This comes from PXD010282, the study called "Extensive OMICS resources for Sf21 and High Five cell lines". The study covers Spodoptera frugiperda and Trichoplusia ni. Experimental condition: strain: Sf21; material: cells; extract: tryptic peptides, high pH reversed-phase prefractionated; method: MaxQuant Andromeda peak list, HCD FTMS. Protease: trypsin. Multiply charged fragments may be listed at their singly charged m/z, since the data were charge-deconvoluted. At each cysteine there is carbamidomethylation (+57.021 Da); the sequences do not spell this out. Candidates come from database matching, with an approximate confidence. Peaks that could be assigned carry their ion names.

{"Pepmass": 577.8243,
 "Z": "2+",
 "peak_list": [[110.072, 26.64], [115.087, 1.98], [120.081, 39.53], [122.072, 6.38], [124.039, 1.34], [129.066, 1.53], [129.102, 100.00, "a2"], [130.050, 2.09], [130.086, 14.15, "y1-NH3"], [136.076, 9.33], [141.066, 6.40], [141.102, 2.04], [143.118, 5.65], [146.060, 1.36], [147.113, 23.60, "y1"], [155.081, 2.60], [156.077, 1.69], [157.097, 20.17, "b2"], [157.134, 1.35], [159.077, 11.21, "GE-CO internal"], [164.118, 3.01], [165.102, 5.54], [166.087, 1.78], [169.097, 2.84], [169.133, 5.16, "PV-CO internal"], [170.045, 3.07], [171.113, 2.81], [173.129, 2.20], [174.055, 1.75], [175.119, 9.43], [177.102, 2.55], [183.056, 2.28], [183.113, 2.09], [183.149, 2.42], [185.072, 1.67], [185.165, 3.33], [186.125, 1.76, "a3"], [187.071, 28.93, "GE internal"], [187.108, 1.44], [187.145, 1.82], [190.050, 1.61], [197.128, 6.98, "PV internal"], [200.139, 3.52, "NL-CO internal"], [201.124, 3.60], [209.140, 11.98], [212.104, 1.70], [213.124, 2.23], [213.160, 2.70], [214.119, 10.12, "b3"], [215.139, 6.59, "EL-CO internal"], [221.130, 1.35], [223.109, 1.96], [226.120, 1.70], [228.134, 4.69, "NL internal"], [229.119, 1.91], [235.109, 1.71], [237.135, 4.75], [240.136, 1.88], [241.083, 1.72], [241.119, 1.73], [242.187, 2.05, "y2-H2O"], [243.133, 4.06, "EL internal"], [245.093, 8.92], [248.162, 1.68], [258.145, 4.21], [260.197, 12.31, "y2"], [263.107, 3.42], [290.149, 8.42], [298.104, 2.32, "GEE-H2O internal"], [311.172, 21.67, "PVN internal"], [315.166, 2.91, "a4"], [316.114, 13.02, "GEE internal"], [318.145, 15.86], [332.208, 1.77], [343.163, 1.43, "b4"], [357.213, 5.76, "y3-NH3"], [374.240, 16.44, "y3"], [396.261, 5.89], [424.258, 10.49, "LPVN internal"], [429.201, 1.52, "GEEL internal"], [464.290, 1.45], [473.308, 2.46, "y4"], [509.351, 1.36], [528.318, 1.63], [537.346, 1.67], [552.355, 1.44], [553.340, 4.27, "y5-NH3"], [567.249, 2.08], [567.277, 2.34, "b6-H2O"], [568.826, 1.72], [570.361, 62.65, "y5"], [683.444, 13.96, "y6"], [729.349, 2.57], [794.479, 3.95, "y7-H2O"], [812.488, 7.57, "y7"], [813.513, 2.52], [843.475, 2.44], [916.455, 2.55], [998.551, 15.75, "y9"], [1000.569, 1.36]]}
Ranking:
1) GVGEELPVNLK, probability 99%
Calculated monoisotopic mass: 1153.6343 Da; Precursor mass error: -0.2 ppm; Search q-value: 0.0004; Order not fixed by the main ion series: G1-V2